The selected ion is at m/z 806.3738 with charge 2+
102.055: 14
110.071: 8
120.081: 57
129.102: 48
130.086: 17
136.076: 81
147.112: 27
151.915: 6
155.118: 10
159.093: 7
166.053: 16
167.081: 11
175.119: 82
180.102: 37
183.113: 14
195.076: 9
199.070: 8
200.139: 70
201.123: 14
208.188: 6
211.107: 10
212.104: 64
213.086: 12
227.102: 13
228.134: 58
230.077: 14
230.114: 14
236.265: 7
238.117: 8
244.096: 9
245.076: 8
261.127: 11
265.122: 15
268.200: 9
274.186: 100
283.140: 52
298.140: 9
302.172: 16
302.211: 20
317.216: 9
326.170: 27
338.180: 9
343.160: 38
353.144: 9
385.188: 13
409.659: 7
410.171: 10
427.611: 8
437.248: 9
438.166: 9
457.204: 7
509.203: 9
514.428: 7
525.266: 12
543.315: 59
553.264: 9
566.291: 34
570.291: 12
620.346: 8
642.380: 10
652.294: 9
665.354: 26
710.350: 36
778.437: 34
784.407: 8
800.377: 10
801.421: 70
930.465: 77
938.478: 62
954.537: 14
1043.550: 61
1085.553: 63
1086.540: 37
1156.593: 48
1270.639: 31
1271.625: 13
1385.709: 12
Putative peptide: EDPNAFC[Carbamidomethyl]LVEVYR 0.99
Precursor error: -4.2 ppm; Share of listed intensity explained: 33%; Species: Phaeodactylum tricornutum; Observed mass: 1610.733 Da; Stretches of unproven order: E1-D2
Labelled peaks: 175.119 [y1] | 338.180 [y2] | 437.248 [y3] | 566.291 [y4] | 665.354 [y5] | 778.437 [y6] | 938.478 [y7] | 1085.553 [y8] | 1156.593 [y9] | 1270.639 [y10] | 245.076 [b2] | 570.291 [y9-NH3 2+] | 438.166 [b4-H2O] | 509.203 [b5-H2O] | 102.055 [a1] | 283.140 [int(PNA)] | 120.081 [immonium F] | 136.076 [immonium Y]

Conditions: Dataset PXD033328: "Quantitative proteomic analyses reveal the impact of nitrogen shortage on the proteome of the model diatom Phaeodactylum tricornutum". Organism: Phaeodactylum tricornutum. Sample conditions: strain: Pt1 CCMP2561; material: cells; time: 7 days. The protease here was trypsin. Run on Q Exactive HF, fragmented with HCD.